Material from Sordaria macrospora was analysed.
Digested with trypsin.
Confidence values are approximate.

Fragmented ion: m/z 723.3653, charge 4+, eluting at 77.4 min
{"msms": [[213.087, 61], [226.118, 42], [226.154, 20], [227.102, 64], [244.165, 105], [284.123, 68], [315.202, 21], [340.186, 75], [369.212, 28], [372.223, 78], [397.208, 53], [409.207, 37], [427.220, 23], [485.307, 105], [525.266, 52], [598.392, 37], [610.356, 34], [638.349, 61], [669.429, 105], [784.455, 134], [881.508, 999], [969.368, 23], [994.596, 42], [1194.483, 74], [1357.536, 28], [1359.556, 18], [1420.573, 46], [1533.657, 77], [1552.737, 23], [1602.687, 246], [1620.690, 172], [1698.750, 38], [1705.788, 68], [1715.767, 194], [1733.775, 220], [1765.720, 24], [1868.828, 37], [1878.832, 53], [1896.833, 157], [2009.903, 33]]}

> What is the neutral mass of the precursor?
Taking the proton mass 1.00728 off the m/z and then multiplying by 4 gives 2889.432 Da.

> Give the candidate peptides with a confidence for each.
DNDPM[Oxidation]HKDPQPELSIYLPDAIIGAPK
Probability correct: 99%
Not ruled out: none in contention

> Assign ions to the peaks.
* 213.087 = int(DP)
* 226.118 = int(PQ)
* 226.154 = y2-H2O
* 227.102 = int(PE)
* 244.165 = y2
* 284.123 = int(PDA)
* 315.202 = y3
* 340.186 = int(PEL)
* 372.223 = y4
* 397.208 = int(LPDA)
* 427.220 = int(PELS)
* 485.307 = y5
* 598.392 = y6
* 669.429 = y7
* 784.455 = y8
* 881.508 = y9
* 969.368 = b8
* 994.596 = y10
* 1194.483 = b10
* 1420.573 = b12
* 1533.657 = b13
* 1602.687 = b14-H2O
* 1620.690 = b14
* 1705.788 = a15
* 1715.767 = b15-H2O
* 1733.775 = b15
* 1878.832 = b16-H2O
* 1896.833 = b16

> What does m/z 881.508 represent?
mz=881.508; ion=y9; description=the last 9 residues (PDAIIGAPK), charge 1+

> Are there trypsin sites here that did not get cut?
The sequence shows 1: after K7.

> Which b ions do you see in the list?
b8, b10, b12, b13, b14, b15 and b16.